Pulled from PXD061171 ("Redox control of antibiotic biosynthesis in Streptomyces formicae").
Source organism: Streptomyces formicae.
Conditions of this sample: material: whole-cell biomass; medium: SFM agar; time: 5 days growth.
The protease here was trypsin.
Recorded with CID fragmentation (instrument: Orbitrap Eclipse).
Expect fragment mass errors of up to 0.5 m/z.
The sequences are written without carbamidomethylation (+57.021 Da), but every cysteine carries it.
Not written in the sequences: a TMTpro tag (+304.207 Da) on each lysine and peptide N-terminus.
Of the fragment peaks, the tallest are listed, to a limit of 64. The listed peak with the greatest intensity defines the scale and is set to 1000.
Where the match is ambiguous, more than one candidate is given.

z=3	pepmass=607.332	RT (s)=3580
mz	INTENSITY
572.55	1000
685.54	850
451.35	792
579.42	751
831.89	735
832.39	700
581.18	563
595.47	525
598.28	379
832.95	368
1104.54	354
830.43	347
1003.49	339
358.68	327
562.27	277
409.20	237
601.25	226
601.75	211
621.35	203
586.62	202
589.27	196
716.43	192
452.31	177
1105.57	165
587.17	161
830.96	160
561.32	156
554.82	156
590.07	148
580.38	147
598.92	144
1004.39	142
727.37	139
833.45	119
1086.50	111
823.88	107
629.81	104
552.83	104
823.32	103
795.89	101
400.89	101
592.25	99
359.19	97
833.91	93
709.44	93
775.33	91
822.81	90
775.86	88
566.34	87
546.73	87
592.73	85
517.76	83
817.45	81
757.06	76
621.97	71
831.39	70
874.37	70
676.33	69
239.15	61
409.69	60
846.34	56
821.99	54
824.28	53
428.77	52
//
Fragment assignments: 451.35 -> y1+; 579.42 -> y2+; 716.43 -> y3+; 358.68 -> y3++; 817.45 -> y4+; 727.37 -> b4+; 874.37 -> b5+; 1003.49 -> b6+; 1104.54 -> b7+; 552.83 -> b7++; 621.35 -> b8++; 685.54 -> b9++; 709.44 -> b4-H2O+; 428.77 -> b5-H2O++; 1086.50 -> b7-H2O+; 580.38 -> y2+ 13C; 1004.39 -> b6+ 13C; 1105.57 -> b7+ 13C
Peptide matches:
1) FTSSFETHQK | almost certain, 99%
Formula: C70[13C]14H128N16[15N]4O24
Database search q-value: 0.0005
Source protein: Endolytic murein transglycosylase (mltG, A0A291Q211)
Location: 252-261
Species: Streptomyces formicae
Measured neutral mass: 1818.974 Da
Residues the ladder does not order: F1-S4